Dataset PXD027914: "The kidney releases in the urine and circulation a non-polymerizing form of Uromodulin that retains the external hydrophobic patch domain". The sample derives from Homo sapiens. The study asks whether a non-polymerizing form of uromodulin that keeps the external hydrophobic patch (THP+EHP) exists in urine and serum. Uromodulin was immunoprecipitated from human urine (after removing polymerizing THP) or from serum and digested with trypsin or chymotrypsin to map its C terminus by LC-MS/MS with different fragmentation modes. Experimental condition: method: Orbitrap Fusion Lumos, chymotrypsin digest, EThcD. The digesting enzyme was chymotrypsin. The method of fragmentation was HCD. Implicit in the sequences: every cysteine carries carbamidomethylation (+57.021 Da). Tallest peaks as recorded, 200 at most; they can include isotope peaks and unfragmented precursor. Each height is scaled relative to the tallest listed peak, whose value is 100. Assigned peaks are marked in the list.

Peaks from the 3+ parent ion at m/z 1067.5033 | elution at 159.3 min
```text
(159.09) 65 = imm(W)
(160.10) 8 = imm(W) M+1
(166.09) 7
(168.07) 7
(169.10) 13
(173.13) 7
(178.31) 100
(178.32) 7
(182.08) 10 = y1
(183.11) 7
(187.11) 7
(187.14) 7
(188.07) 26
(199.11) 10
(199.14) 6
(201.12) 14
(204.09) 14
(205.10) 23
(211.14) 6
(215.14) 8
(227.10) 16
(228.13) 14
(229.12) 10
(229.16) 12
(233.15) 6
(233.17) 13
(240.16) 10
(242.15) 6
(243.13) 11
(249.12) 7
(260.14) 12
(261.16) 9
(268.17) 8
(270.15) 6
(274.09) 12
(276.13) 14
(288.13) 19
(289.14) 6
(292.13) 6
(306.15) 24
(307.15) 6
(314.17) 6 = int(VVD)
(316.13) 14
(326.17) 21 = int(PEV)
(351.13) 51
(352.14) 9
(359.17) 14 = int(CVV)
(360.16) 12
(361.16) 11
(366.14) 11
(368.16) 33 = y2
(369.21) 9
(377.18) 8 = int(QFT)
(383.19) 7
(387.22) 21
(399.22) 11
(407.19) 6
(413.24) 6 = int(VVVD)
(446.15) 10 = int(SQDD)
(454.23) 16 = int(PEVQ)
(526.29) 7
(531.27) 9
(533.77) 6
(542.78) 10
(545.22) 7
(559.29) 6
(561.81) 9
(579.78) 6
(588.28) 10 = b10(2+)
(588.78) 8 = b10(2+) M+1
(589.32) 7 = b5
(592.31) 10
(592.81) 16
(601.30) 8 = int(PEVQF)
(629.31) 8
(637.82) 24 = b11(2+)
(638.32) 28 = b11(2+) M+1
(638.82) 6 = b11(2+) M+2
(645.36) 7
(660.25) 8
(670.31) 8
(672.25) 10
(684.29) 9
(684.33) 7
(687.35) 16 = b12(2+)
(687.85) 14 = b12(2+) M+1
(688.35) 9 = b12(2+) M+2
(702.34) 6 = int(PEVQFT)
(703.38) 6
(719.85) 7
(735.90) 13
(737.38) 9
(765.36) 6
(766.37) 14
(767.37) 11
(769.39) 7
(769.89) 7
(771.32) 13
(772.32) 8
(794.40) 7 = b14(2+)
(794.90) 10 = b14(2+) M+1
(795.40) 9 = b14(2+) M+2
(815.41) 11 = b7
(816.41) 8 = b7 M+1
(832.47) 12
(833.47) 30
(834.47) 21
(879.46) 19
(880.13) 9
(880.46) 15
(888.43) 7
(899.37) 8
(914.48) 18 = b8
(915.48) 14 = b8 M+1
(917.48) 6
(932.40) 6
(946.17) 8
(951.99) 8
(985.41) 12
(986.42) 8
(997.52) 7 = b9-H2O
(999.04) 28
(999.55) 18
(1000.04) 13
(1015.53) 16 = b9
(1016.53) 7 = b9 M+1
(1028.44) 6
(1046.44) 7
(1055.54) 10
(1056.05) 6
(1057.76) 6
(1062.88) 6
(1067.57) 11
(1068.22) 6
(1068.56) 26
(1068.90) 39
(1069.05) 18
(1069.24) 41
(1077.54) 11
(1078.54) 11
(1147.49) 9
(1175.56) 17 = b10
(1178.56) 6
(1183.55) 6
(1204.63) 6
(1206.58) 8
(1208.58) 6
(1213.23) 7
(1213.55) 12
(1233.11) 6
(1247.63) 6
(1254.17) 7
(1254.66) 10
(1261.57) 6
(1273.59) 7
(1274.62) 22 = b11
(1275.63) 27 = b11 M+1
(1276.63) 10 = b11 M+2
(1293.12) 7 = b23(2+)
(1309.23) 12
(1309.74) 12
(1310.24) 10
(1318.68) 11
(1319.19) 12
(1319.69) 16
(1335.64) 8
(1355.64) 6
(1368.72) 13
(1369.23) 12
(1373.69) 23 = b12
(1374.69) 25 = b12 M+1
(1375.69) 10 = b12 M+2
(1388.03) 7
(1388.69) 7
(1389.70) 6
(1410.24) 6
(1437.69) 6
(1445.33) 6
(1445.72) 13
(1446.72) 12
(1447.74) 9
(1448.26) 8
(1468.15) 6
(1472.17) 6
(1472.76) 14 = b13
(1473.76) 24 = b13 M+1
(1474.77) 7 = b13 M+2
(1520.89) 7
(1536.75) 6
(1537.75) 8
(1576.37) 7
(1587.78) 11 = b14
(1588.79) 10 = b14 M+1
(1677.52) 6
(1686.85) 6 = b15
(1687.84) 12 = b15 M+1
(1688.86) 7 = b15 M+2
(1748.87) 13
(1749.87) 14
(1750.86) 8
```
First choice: MISRTPEVTCVVVDVSQDDPEVQFTWY (prob. 90%)
Modified residues: only the fixed ones
Calculated mass: 3199.4842 Da